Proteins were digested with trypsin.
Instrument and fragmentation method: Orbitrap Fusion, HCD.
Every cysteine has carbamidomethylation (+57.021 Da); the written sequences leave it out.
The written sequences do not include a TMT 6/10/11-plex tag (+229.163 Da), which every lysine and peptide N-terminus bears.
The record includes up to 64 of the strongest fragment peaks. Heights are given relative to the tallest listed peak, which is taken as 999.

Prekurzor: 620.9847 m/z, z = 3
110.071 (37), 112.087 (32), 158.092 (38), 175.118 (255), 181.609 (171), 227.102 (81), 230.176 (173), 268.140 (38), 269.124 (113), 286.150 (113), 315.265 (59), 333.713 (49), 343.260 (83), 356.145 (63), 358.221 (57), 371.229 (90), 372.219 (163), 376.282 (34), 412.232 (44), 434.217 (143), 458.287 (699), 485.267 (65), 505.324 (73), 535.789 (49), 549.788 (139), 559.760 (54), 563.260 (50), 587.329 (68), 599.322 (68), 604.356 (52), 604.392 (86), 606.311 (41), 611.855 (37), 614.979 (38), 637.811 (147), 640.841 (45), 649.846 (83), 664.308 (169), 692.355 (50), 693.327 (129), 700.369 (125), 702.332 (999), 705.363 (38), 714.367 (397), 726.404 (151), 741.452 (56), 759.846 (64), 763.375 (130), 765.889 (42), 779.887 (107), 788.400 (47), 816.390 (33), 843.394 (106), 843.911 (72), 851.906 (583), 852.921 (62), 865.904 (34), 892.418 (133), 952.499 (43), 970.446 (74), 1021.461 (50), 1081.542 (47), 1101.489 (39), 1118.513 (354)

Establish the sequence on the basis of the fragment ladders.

Precursor m/z 620.9847 at 3+ works out to 1859.932 Da neutral mass.

From the C-terminus, the y series, with water plus one proton (19.018) as its origin:
y1 175.118: +156.100 = R
y3 434.217: +259.099 = possibly C(+57.02) + V, or M + Q (order not shown)
y4 563.260: +129.043 = E
y5 664.308: +101.048 = T
y6 763.375: +99.067 = V
y7 892.418: +129.043 = E
y8 1021.461: +129.043 = E
y9 1118.513: +97.052 = P
Whole peptide (MH+) minus the last y ion: 742.43 = a gap of unknown composition

b ladder from the N-terminus, baseline proton = 1.007:
b2 458.287: +457.280 = possibly D + L/I, or E + V, after taking off the terminal +229.16 (order not shown)
b3 587.329: +129.042 = E

Between the cleavages of b 587.329 and y 1118.513, by the precursor mass: 156.10 = R

These steps get as far as [457.280]ERPEEVTE[259.099]R, leaving the gaps open.

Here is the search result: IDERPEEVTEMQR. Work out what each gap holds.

[TMT6plex]-ID accounts for the 457.280 gap (calc. 457.274).
MQ accounts for the 259.099 gap (calc. 259.099).
Its calculated mass is 1859.925 Da, and the precursor gives 1859.932.

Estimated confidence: 0.99
Labelled peaks:
m/z 175.118: y1
m/z 434.217: y3
m/z 563.260: y4
m/z 664.308: y5
m/z 763.375: y6
m/z 892.418: y7
m/z 1021.461: y8
m/z 1118.513: y9
m/z 559.760: y9(2+)
m/z 637.811: y10(2+)
m/z 702.332: y11(2+)
m/z 759.846: y12(2+)
m/z 458.287: b2
m/z 587.329: b3
m/z 372.219: b4(2+)
m/z 485.267: b6(2+)
m/z 549.788: b7(2+)
m/z 599.322: b8(2+)
m/z 649.846: b9(2+)
m/z 714.367: b10(2+)
m/z 779.887: b11(2+)
m/z 843.911: b12(2+)
m/z 158.092: y1-NH3
m/z 286.150: y2-NH3
m/z 1101.489: y9-NH3
m/z 693.327: y11-H2O(2+)
m/z 726.404: b4-NH3
m/z 412.232: b5-NH3(2+)
m/z 952.499: b6-NH3
m/z 1081.542: b7-NH3
m/z 640.841: b9-H2O(2+)
m/z 705.363: b10-H2O(2+)
m/z 614.979: precursor-H2O(3+)
m/z 227.102: int PE
m/z 356.145: int PEE
m/z 112.087: R-NH3 immonium